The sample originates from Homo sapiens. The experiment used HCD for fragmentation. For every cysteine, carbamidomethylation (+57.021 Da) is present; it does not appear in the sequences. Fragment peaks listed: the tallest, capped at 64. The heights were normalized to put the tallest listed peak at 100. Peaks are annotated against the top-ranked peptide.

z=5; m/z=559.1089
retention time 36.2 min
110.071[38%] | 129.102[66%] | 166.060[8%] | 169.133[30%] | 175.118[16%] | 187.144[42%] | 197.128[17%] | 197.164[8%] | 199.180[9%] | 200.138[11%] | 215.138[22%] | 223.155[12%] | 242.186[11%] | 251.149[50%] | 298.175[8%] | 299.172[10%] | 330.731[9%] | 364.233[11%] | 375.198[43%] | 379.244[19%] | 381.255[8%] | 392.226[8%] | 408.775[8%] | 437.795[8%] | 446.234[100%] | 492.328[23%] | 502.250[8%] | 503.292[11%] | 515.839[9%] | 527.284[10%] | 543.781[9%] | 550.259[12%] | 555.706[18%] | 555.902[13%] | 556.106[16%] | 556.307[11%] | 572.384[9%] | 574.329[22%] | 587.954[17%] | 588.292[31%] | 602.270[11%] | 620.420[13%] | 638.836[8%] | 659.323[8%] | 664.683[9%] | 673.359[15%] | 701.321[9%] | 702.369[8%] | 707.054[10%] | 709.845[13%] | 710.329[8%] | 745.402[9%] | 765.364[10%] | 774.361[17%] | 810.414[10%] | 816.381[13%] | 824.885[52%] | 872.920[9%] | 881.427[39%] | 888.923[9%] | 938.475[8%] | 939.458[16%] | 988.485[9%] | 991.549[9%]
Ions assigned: 175.12 [y1 +R] | 375.20 [y3 +AE] | 446.23 [y4 +A] | 673.36 [y6 +NL] | 810.41 [y7 +H] | 939.46 [y8 +E] | 588.29 [y10^2 +HV] | 709.85 [y12^2 +QD] | 774.36 [y13^2 +E] | 824.89 [y14^2 +T] | 550.26 [y14^3] | 881.43 [y15^2 +L] | 587.95 [y15^3] | 988.49 [y17^2 +TL] | 242.19 [b2 +KI] | 379.24 [b3 +H] | 492.33 [b4 +L] | 620.42 [b5 +K] | 408.78 [b7^2 +PV] | 515.84 [b9^2 +TL] | 572.38 [b10^2 +L] | 991.55 [b17^2] | 707.05 [b18^3 +H] | 701.32 [y12-NH3^2] | 765.36 [y13-H2O^2] | 872.92 [y15-NH3^2] | 555.71 [p-NH3^5] | 169.13 [internal PV-CO] | 187.14 [internal TL-CO] | 197.13 [internal PV] | 215.14 [internal TL] | 223.16 [internal IH-CO] | 251.15 [internal IH] | 298.18 [internal PVT] | 299.17 [internal NLA] | 364.23 [internal IHL] | 110.07 [imm(H)] | 555.90 [p-NH3^5 iso1] | 556.11 [p-NH3^5 iso2] | 556.31 [p-NH3^5 iso3]
Ranked matches:
1. KIHLKPVTLLTEQDHVEHNLAAER (confidence 0.99)
Formula: C123H203N37O37
Monoisotopic mass: 2790.5141 Da
Precursor mass error: -2.1 ppm
Explained intensity: 74%
Bond coverage: 16 of 23
Protein: Acetyl-coenzyme A thioesterase (ACOT12, Q8WYK0)
Protein positions: 120-143
Taxon: Homo sapiens
Order not fixed by the main ion series: K1-I2, P6-V7, T8-L9, Q13-D14, H15-V16, N19-L20, A22-E23